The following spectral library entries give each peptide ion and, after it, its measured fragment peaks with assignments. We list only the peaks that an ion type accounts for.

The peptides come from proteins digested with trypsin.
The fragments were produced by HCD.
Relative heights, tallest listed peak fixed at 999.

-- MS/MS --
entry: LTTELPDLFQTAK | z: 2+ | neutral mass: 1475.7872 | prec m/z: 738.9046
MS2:
- 1262.663 114 y11
- 1161.619 67 y10
- 1032.572 162 y9
- 919.489 999 y8
- 902.477 56 y8-18 isotope
- 901.482 54 y8-18
- 822.433 49 y7
- 707.412 97 y6
- 702.349 40 internal PDLFQT
- 601.298 57 internal PDLFQ
- 594.327 72 y5
- 473.239 41 internal PDLF
- 460.248 68 y8(2+)
- 447.258 64 y4
- 445.231 145 b4
- 427.220 126 b4-18
- 417.235 46 a4
- 344.183 79 internal TEL
- 332.146 83 internal TTE
- 326.172 100 internal LPD
- 319.198 46 y3
- 314.134 77 internal TTE-18
- 298.176 150 b3-18
- 243.133 63 internal EL
- 231.097 231 internal TE
- 229.117 41 internal DL
- 215.139 187 b2
- 213.087 105 internal PD
- 203.103 96 internal TT
- 201.123 80 y2-17
- 197.129 122 b2-18
- 187.144 181 a2
- 185.092 89 internal PD-28
- 147.113 75 y1
- 130.086 51 y1-17
- 129.102 106 y1-18
- 120.081 142 F immonium
Conf.: 99%

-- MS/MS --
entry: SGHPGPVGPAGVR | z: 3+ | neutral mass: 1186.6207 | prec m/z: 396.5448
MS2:
- 689.337 322 b8
- 655.389 84 y7
- 632.315 142 b7
- 604.320 90 a7
- 556.321 742 y6
- 533.252 155 b6
- 499.300 557 y5
- 436.193 482 b5
- 408.222 115 internal PGPVG
- 402.246 999 y4
- 379.177 68 b4
- 351.203 82 internal PGPV
- 336.167 170 b8-18(2+)
- 331.211 451 y3
- 282.120 315 b3
- 278.664 128 y6(2+)
- 267.126 169 b6(2+)
- 258.122 124 b6-18(2+)
- 257.161 66 y2-17
- 250.153 918 y5(2+)
- 228.135 71 internal AGV
- 226.119 72 internal GPA
- 175.119 323 y1
- 169.097 73 internal PA
- 158.093 64 y1-17
- 155.082 279 internal PG
- 141.103 100 internal PA-28
- 127.087 318 internal PG-28
Conf.: 90%